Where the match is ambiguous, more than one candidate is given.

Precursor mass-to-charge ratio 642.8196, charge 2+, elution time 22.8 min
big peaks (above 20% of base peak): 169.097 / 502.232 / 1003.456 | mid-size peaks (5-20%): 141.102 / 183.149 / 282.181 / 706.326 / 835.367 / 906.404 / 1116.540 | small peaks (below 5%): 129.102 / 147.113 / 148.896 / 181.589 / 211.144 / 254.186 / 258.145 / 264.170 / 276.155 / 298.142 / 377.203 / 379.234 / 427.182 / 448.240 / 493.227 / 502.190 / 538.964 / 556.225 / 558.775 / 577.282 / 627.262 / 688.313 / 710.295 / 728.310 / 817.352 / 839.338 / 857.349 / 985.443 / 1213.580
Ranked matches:
  APIPAEEEATEK (prob. 99%)
Monoisotopic mass: 1283.6245 Da
Error: +0.1 ppm
Backbone bonds with an ion: 10 of 11
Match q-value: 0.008
Order taken from the database: A1-P2
What each peak is: 129.102 y1-H2O; 141.102 a2; 147.113 y1; 169.097 b2; 183.149 internal PI-CO; 211.144 internal PI; 254.186 a3; 258.145 y2-H2O; 264.170 b3-H2O; 276.155 y2; 282.181 b3; 298.142 internal PAE; 377.203 y3; 379.234 b4; 427.182 internal PAEE; 448.240 y4; 493.227 y9-H2O²⁺; 502.232 y9²⁺; 556.225 internal PAEEE; 558.775 y10²⁺; 577.282 y5; 627.262 internal PAEEEA; 688.313 y6-H2O; 706.326 y6; 817.352 y7-H2O; 835.367 y7; 906.404 y8; 985.443 y9-H2O; 1003.456 y9; 1116.540 y10

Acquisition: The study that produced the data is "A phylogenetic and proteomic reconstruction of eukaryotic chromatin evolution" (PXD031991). Conditions of this sample: organism: Acanthamoeba castellanii; extract: acid-extracted histones. The protease used was trypsin. Peptides were fragmented with HCD and the spectra were recorded on Orbitrap Fusion Lumos.